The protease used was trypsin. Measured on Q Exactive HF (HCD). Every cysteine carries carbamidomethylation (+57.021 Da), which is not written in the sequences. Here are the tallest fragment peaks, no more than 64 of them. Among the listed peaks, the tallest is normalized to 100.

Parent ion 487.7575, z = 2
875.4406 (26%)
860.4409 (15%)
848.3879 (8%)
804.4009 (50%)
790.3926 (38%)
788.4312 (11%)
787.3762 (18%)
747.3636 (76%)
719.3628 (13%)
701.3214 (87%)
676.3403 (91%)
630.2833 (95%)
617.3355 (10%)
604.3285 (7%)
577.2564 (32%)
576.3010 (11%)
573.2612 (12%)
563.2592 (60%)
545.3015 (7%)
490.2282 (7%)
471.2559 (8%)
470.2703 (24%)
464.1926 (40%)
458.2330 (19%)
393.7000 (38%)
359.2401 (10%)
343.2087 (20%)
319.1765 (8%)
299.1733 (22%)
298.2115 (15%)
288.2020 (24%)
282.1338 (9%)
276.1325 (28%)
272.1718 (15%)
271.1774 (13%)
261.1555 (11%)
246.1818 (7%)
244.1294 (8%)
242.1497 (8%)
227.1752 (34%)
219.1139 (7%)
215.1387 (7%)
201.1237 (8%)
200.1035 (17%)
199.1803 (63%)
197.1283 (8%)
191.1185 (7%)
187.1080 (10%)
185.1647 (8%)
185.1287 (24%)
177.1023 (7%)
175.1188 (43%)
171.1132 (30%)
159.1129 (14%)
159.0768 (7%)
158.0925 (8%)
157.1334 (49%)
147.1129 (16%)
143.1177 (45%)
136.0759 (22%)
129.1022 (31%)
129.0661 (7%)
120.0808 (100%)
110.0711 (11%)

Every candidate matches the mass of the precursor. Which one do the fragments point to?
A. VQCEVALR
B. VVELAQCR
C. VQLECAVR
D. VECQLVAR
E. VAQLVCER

Candidate E.

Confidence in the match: 99%
Fragment matches:
m/z 175.1188: y1 +R
m/z 464.1926: y3 +CE
m/z 563.2592: y4 +V
m/z 282.1338: y4 2+
m/z 676.3403: y5 +L
m/z 804.4009: y6 +Q
m/z 875.4406: y7 +A
m/z 171.1132: b2 +VA
m/z 299.1733: b3 +Q
m/z 158.0925: y1-NH3
m/z 787.3762: y6-NH3
m/z 393.7000: y6-H2O 2+
m/z 143.1177: a2
m/z 271.1774: a3